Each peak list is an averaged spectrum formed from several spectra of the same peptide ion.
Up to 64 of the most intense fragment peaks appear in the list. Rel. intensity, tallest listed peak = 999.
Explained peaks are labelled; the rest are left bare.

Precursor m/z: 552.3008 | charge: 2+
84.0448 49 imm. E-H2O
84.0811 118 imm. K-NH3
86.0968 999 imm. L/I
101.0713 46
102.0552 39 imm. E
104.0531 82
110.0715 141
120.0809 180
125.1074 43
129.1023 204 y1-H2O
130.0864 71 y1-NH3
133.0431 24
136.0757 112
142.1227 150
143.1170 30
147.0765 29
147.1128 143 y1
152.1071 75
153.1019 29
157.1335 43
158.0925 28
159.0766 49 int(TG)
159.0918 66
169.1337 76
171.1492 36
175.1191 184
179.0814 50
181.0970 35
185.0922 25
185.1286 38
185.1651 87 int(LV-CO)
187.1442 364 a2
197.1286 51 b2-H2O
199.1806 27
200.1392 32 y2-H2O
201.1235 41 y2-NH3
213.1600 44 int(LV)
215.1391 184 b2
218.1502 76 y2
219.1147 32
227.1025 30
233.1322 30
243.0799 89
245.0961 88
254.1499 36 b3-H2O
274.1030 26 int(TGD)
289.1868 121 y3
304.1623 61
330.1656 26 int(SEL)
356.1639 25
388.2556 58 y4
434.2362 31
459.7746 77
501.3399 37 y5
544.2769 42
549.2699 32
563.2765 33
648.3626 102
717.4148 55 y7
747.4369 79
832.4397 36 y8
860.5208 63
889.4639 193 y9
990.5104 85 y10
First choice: LTGDSELVAAK
Assignment confidence: 0.99
Could also be: none
Modified residues: none; Theoretical neutral mass: 1102.5870 Da; Explained intensity: 58%; Protein: Magnesium-transporting ATPase, P-type 1 (mgtA, P0ABB8); Location: 568-578; Taxon: Escherichia coli; Order not shown by the fragments: S5-E6

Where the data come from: Sample species: Escherichia coli. The fragmentation method was HCD.